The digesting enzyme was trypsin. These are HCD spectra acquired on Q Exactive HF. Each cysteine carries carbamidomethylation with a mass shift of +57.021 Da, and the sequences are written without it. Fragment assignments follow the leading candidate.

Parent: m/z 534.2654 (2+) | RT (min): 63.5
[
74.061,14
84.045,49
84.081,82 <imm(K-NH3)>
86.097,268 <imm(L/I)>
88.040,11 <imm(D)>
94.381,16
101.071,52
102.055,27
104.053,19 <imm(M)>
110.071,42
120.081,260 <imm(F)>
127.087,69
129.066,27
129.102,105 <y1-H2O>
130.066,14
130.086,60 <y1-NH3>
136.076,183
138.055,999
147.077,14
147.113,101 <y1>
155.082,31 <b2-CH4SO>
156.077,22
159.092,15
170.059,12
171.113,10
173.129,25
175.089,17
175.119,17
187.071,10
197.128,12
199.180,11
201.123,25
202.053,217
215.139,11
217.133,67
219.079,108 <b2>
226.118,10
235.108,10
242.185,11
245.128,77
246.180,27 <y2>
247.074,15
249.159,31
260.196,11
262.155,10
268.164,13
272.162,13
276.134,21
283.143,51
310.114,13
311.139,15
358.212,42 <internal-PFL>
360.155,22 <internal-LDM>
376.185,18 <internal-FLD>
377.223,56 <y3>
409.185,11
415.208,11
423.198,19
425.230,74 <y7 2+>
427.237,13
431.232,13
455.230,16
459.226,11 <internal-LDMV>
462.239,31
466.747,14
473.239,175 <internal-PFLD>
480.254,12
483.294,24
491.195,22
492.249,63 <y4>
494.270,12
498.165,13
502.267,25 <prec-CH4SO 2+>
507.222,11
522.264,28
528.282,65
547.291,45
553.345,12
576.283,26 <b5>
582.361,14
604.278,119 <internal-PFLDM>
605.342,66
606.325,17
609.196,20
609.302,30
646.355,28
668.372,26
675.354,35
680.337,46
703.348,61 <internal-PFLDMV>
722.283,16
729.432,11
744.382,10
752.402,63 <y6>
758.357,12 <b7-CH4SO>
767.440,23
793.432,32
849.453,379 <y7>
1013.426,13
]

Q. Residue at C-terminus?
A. Lysine [K].

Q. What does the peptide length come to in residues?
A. It contains 9 residues.

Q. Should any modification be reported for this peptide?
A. Yes, this peptide has oxidation on M2.

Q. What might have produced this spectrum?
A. AM(ox)PFLDMVK (0.99)

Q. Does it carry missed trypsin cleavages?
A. None were missed.

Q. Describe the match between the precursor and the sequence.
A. With a calculated m/z of 534.2668, the error comes to -2.7 ppm.

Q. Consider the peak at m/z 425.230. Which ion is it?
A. The peak at m/z 425.230 is assigned to y7 2+, which represents the last 7 residues (PFLDMVK), charge 2+.